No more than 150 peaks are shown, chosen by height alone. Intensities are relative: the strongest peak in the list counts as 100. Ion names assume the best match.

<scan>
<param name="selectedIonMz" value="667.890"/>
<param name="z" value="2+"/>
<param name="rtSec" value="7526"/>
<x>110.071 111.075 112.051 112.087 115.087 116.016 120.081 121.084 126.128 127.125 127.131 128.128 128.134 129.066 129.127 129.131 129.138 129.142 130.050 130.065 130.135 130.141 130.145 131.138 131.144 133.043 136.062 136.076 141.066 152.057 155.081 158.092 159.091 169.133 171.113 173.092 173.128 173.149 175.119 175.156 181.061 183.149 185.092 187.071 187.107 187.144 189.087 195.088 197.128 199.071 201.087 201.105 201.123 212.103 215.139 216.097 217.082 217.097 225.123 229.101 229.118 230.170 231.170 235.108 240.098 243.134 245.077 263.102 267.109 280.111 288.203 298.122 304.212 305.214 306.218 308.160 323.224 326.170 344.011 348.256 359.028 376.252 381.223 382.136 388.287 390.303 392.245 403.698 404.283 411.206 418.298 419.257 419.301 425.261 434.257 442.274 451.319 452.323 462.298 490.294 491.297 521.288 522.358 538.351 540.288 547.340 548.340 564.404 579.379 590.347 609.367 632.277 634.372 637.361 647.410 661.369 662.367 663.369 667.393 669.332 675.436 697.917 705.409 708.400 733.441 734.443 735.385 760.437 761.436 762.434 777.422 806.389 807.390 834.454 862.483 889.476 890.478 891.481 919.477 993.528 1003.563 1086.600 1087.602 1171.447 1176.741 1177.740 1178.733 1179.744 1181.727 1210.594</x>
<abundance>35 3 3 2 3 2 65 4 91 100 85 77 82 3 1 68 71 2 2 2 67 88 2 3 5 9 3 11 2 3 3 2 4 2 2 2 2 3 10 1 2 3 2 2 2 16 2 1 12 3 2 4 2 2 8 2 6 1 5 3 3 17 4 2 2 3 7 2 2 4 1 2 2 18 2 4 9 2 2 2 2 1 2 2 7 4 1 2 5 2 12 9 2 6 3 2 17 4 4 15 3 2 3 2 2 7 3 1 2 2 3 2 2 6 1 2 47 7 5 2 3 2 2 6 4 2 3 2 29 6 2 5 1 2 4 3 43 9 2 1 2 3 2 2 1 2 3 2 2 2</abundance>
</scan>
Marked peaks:
126.13: tag reporter
127.13: tag reporter
127.13: tag reporter
128.13: tag reporter
128.13: tag reporter
129.13: tag reporter
129.13: tag reporter
129.14: tag reporter
129.14: tag reporter
130.14: tag reporter
130.14: tag reporter
130.15: tag reporter
131.14: tag reporter
131.14: tag reporter
231.17: y2
305.21: intact tag
306.22: intact tag 13C
390.30: a1
418.30: b1
419.30: b1 13C
547.34: b2
548.34: b2 13C
634.37: a3
662.37: b3
663.37: b3 13C
733.44: a4
734.44: a4 13C
761.44: b4
762.43: b4 13C
862.48: a5
890.48: b5
891.48: b5 13C
1003.56: b6
1086.60: b7-H2O
1087.60: b7-H2O 13C
Possible identities:
#1 (tmtpro)-IEDVEITLV [98%]
Elemental formula: C54[13C]7H104N10[15N]2O20
Calculated mass: 1333.7665 Da
Matched intensity: 66%
Backbone bonds with an ion: 7 of 8
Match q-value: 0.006
Protein: F-BAR and double SH3 domains protein 2 (FCHSD2, O94868)
Species: Homo sapiens
Measured neutral mass: 1333.765 Da

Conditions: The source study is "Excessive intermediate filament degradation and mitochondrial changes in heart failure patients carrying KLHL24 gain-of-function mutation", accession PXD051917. Sample origin: Homo sapiens. Protease: trypsin. The fragmentation method was HCD, and the measurements were made on Orbitrap Exploris 480.